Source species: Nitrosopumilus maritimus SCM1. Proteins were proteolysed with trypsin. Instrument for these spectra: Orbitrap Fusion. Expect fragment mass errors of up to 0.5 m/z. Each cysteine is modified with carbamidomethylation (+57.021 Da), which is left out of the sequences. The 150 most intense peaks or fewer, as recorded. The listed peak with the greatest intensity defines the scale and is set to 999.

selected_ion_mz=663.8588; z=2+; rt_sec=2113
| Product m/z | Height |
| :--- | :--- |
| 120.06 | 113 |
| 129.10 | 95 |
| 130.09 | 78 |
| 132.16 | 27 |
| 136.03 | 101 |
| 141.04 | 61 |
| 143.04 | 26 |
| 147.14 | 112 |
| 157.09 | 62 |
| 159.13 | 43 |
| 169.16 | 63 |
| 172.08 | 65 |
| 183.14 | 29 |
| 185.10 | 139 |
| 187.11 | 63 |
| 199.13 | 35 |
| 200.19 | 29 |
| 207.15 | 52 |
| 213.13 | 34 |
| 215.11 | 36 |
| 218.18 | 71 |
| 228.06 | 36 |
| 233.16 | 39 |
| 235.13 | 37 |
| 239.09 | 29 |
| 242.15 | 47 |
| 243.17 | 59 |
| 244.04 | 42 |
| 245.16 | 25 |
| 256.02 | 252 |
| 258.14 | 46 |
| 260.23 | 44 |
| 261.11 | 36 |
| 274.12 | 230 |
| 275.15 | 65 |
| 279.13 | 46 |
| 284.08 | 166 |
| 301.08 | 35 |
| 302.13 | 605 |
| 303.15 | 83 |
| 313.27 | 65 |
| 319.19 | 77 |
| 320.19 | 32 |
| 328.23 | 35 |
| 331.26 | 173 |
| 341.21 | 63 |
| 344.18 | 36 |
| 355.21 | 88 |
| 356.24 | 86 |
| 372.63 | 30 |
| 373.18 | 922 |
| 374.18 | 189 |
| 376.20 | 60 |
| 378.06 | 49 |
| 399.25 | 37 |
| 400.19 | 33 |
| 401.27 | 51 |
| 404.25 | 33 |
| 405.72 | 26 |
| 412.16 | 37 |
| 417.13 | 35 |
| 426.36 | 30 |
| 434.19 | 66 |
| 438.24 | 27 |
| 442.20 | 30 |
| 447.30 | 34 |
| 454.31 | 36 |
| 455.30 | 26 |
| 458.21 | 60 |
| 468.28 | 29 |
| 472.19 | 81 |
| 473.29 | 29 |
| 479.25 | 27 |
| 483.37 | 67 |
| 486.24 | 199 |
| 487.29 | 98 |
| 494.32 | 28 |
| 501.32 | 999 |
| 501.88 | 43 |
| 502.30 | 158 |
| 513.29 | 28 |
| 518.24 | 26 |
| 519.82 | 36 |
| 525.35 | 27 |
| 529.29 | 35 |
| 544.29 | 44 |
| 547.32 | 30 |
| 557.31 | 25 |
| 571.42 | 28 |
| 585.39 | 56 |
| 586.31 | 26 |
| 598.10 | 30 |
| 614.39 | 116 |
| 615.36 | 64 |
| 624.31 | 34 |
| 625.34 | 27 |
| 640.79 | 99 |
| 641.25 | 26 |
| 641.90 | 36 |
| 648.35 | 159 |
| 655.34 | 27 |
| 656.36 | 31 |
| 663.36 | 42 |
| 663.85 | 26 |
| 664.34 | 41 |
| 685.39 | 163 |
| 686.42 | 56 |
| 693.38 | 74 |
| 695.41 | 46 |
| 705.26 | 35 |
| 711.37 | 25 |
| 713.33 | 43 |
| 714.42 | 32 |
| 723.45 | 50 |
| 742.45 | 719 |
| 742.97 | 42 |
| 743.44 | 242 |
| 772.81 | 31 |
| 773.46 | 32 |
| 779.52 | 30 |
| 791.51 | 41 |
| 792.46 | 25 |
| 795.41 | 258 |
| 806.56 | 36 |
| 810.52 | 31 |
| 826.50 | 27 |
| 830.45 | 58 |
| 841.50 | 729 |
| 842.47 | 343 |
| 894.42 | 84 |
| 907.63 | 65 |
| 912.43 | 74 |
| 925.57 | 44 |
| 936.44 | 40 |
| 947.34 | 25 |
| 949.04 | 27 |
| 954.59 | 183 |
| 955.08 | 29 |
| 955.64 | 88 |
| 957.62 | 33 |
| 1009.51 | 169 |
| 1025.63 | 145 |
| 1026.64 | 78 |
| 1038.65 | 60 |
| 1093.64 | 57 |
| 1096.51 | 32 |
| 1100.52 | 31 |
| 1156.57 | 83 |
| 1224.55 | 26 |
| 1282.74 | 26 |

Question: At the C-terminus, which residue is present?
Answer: Lysine, written K.

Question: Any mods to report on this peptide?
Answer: No reportable modification.

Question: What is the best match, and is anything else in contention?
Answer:
1. DWAIVGAIPADAK - high, 99%

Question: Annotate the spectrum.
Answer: 147.14 [y1 +K]; 218.18 [y2 +A]; 404.25 [y4 +AD]; 501.32 [y5 +P]; 614.39 [y6 +I]; 685.39 [y7 +A]; 742.45 [y8 +G]; 841.50 [y9 +V]; 954.59 [y10 +I]; 1025.63 [y11 +A]; 302.13 [b2 +DW]; 373.18 [b3 +A]; 486.24 [b4 +I]; 585.39 [b5 +V]; 713.33 [b7 +GA]; 826.50 [b8 +I]; 129.10 [y1-H2O]; 284.08 [b2-H2O]; 355.21 [b3-H2O]; 468.28 [b4-H2O]; 624.31 [b6-H2O]; 695.41 [b7-H2O]; 274.12 [a2]; 557.31 [a5]; 159.13 [W immonium]; 374.18 [b3 13C]; 586.31 [b5 13C]; 686.42 [y7 13C]; 842.47 [y9 13C]; 1026.64 [y11 13C]

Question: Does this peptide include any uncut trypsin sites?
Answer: No site was missed.